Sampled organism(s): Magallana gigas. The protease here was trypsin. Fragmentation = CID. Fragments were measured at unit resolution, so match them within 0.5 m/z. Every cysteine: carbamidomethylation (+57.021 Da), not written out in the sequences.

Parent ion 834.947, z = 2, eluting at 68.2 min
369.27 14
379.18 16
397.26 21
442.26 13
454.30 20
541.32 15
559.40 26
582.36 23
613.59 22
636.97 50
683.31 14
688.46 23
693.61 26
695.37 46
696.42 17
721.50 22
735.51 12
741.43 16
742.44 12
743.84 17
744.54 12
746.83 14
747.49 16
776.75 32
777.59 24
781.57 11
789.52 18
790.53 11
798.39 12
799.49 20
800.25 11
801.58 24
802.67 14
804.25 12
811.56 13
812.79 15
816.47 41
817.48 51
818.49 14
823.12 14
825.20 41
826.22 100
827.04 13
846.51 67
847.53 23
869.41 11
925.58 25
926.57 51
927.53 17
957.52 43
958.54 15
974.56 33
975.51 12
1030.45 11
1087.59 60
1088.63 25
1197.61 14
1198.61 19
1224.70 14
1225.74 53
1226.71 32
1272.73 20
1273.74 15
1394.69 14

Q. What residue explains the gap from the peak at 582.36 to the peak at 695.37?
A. Gap 113.01: leucine or isoleucine (L/I), residue mass 113.08.

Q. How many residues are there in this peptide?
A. 16 residues.

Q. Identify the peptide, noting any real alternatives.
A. [Gln->pyro-Glu]-QATLGQLQGTEGNLKK
Estimated confidence: very strong

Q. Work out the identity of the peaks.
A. 559.40 (y5), 688.46 (y6), 789.52 (y7), 846.51 (y8), 974.56 (y9), 1087.59 (y10), 1272.73 (y12), 636.97 (y12 2+), 693.61 (y13 2+), 397.26 (b4), 454.30 (b5), 582.36 (b6), 695.37 (b7), 1394.69 (b14), 541.32 (y5-H2O), 957.52 (y9-NH3), 379.18 (b4-H2O), 369.27 (a4), 826.22 (precursor-H2O 2+), 696.42 (b7 iso1), 790.53 (y7 iso1), 847.53 (y8 iso1), 958.54 (y9-NH3 iso1), 975.51 (y9 iso1), 1088.63 (y10 iso1), 1273.74 (y12 iso1)

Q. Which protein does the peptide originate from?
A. Uncharacterized protein (A0A8W8IY14), residues 363 to 378 (not unique: other genes encoding it, 7).

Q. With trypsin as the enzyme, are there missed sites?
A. 1 left uncut: after K15.